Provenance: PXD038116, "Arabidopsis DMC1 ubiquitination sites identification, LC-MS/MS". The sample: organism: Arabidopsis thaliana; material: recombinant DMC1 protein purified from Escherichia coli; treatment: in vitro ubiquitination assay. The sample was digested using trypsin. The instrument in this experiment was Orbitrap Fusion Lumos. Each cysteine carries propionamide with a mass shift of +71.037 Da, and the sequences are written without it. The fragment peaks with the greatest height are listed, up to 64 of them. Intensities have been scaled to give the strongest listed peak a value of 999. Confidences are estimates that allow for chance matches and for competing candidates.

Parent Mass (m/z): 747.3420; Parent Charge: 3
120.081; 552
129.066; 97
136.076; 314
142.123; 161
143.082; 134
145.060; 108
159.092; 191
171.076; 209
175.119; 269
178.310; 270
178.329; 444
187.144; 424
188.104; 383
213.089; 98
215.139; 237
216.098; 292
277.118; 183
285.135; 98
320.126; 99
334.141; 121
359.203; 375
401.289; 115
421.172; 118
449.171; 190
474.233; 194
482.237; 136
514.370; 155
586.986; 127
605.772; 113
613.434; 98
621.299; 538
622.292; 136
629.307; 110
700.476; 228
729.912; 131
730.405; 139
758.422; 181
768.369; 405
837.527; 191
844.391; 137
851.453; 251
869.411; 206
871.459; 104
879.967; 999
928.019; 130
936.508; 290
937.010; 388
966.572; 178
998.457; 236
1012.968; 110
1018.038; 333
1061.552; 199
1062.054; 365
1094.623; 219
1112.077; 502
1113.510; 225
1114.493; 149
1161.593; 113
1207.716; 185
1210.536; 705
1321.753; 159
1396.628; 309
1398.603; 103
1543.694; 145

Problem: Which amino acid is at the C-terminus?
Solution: Arginine, R.

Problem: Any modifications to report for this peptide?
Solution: The answer is no.

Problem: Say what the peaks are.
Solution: 175.119 [y(1)], 359.203 [y(3)], 474.233 [y(4)], 621.299 [y(5)], 768.369 [y(6)], 869.411 [y(7)], 998.457 [y(8)], 1210.536 [y(10)], 605.772 [y(10)^2], 1396.628 [y(11)], 1543.694 [y(12)], 1012.968 [y(17)^2], 216.098 [b(2)], 844.391 [b(8)], 188.104 [a(2)], 120.081 [imm. F], 159.092 [imm. W]

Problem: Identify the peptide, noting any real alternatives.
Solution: NTGTSVHFWPDETFFDSPR
How sure: 0.99

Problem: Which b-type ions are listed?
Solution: b2 and b8.

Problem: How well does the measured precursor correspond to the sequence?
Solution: Referenced to the computed m/z of 747.3396, the error is +3.2 ppm.

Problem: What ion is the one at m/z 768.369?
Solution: The signal at m/z 768.369 corresponds to y(6), namely the last 6 residues (FFDSPR), charge 1+.

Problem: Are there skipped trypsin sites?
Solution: No missed sites.